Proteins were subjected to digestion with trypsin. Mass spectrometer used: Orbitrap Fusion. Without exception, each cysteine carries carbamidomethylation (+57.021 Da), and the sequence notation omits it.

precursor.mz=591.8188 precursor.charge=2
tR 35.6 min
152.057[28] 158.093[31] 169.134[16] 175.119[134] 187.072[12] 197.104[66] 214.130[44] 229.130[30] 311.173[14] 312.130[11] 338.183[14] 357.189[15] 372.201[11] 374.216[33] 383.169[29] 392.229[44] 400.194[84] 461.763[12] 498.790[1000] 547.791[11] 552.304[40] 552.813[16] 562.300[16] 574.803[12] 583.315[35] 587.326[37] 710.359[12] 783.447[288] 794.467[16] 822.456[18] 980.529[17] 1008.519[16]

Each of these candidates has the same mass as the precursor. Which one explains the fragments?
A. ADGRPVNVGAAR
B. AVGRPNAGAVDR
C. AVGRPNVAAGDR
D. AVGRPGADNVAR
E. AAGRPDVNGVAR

The answer is A, ADGRPVNVGAAR. Compare the matched b and y ions: 10 for A, 2 for B, 2 for C, 2 for D and 2 for E.

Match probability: 99%
Labelled peaks:
mz,ion
498.790,y10(2+)
783.447,y8
175.119,y1
400.194,b4
392.229,y8(2+)
214.130,int(GR)
587.326,y6
374.216,y4
158.093,y1-NH3
229.130,y2-NH3
383.169,b4-NH3
980.529,a11
1008.519,b11
357.189,y4-NH3
311.173,int(PVN)
187.072,b2
461.763,y9-NH3(2+)
710.359,b7
372.201,a4
547.791,y11-NH3(2+)